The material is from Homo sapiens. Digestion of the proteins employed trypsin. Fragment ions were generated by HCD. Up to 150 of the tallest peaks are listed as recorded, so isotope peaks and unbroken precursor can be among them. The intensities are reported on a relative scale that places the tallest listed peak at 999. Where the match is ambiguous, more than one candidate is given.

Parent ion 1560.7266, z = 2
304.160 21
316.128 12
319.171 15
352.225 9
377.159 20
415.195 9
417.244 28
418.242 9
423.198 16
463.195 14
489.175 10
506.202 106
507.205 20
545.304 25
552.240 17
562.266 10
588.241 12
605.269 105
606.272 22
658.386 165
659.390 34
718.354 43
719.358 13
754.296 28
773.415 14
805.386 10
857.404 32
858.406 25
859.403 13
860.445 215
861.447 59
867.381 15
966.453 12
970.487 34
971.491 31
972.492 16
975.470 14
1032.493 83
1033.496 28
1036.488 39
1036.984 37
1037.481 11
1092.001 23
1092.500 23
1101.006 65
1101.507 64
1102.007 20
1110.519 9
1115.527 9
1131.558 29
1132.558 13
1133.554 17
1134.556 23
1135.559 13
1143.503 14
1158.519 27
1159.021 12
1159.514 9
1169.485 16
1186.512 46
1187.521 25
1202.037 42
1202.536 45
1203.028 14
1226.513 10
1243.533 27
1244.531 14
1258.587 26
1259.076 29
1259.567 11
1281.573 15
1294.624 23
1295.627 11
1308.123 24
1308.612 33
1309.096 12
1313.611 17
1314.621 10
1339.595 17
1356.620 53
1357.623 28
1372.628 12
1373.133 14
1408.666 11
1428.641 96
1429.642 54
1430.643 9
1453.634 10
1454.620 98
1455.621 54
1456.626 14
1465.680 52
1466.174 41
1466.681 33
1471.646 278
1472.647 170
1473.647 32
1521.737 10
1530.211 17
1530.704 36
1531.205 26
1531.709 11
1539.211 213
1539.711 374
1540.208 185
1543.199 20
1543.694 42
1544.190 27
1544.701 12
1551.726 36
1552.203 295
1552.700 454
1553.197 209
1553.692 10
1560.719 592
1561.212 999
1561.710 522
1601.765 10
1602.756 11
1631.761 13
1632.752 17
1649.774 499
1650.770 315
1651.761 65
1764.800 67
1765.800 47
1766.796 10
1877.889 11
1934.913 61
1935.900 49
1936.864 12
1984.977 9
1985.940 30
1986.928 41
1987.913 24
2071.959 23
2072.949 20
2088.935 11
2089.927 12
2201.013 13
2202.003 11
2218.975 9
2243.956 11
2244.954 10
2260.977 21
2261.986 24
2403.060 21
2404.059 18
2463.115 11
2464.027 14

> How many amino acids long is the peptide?
Its length is 27 residues.

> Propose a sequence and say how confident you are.
(carb)-FWEVISDEHGIDPSGNYVGDSDLQLER
Confidence: 0.90

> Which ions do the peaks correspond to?
1649.77 is y15, 1552.70 is precursor-NH3^2+i, 1650.77 is y15+i, 1552.20 is precursor-NH3^2, 1471.65 is b12, 860.45 is y7, 1553.20 is precursor-NH3^2+2i, 1472.65 is b12+i, 658.39 is y5, 506.20 is b3, 605.27 is b4, 1032.49 is y9, 1764.80 is y16, 1101.01 is y20^2, 1651.76 is y15+2i, 1101.51 is y20^2+i, 1934.91 is y18, 861.45 is y7+i, 1356.62 is b11, 1465.68 is y13, 1765.80 is y16+i, 1186.51 is b9, 1202.54 is y22^2+i, 718.35 is b5, 1202.04 is y22^2, 1036.49 is y19^2, 1036.98 is y19^2+i, 659.39 is y5+i, 1466.68 is y13+i, 1473.65 is b12+2i, 1131.56 is y10, 1357.62 is b11+i, 417.24 is y3, 1033.50 is y9+i, 1158.52 is y21^2, 1243.53 is b10, 1258.59 is y23^2, 545.30 is y4, 1187.52 is b9+i, 1308.12 is y24^2, 2261.99 is b20+i, 1294.62 is y11, 1092.50 is y20-H2O^2+i, 1134.56 is y10+3i, 1092.00 is y20-H2O^2, 2071.96 is y19, 606.27 is b4+i, 304.16 is y2, 2403.06 is y22, 2260.98 is b20, 507.21 is b3+i, 2072.95 is y19+i, 377.16 is b2, 1102.01 is y20^2+2i, 2404.06 is y22+i, 1133.55 is y10+2i, 1632.75 is y15-NH3, 423.20 is int. HGID, 975.47 is y8, 1373.13 is y25^2+i, 1203.03 is y22^2+2i, 1244.53 is b10+i, 773.42 is y6, 1631.76 is y15-H2O, 719.36 is b5+i, 1132.56 is y10+i, 2201.01 is y20, 316.13 is int. WE, 1372.63 is y25^2, 2089.93 is b18+i, 1159.02 is y21^2+i, 2088.94 is b18, 2202.00 is y20+i, 1408.67 is y12, 1295.63 is y11+i, 1037.48 is y19^2+2i, 1877.89 is y17, 2243.96 is b20-NH3, 805.39 is b6, 1553.69 is precursor-NH3^2+3i, 1453.63 is b12-H2O, 1766.80 is y16+2i, 2244.95 is b20-NH3+i, 1159.51 is y21^2+2i, 415.20 is int. WEV

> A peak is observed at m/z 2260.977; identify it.
The signal at m/z 2260.977 is annotated b20: the first 20 residues (FWEVISDEHGIDPSGNYVGD), charge 1+.

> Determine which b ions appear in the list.
b2, b3, b4, b5, b6, b9, b10, b11, b12, b18 and b20.

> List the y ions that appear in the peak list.
y2, y3, y4, y5, y6, y7, y8, y9, y10, y11, y12, y13, y15, y16, y17, y18, y19, y20, y21, y22, y23, y24 and y25.

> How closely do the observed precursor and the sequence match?
Referenced to the computed m/z of 1560.7127, the error is +8.9 ppm.